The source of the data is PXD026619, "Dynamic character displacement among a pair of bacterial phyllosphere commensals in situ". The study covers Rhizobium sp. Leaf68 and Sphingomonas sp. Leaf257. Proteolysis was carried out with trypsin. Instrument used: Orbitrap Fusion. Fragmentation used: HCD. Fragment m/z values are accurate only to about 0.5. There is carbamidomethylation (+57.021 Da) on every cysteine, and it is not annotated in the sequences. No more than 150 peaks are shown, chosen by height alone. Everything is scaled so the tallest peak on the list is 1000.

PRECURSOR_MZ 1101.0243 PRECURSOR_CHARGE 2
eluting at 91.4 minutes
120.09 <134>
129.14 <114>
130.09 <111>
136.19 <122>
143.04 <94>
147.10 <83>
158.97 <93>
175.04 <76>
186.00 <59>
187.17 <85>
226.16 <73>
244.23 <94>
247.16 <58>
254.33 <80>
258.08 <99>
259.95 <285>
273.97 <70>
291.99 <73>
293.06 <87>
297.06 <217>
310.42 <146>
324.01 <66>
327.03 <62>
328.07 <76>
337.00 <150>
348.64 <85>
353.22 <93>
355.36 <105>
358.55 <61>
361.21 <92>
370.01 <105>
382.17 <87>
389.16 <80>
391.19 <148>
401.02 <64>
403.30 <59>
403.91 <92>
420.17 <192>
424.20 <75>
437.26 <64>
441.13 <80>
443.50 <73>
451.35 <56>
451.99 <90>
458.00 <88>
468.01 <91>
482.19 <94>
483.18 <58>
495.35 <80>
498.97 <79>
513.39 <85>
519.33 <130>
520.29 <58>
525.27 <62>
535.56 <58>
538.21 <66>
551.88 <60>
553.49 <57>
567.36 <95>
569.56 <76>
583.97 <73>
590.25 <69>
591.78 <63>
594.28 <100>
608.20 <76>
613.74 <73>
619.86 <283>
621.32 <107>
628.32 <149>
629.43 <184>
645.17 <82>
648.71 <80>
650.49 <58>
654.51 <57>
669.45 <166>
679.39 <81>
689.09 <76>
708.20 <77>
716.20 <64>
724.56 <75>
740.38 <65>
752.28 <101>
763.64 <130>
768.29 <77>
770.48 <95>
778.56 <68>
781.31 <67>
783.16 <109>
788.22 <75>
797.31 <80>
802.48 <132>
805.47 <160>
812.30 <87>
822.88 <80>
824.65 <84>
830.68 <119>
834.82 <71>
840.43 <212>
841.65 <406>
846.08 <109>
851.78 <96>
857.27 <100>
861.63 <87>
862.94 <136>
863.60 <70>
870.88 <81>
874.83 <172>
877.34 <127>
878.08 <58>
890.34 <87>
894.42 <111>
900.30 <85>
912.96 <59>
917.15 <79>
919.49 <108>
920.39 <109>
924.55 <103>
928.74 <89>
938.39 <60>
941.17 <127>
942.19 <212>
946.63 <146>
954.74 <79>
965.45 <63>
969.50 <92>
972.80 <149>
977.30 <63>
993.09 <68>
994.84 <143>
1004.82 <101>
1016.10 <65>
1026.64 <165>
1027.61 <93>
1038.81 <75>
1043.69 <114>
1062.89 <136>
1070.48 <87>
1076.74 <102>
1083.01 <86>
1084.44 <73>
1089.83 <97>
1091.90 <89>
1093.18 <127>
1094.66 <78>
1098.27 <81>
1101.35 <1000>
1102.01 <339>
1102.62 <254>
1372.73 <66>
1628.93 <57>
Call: VCMQYFFQAWGNRAPTPK
ID confidence: very high, 99%
Molecular formula: C101H145N27O25S2
Share of listed intensity explained: 14%
Bonds covered: 10 of 17
Stretches of unproven order: V1-C2, Y5-F6, F7-A9, G11-N12, A14-T16
Fragment ions: 259.95 b2, 840.43 y8, 669.45 y6, 1026.64 y9, 391.19 b3, 120.09 immonium F, 519.33 b4, 136.19 immonium Y, 129.14 y1-H2O, 244.23 y2, 1027.61 y9 13C, 158.97 immonium W, 812.30 b6-NH3, 513.39 y5, 147.10 y1, 495.35 y5-H2O, 226.16 y2-H2O, 1372.73 y12, 520.29 b4 13C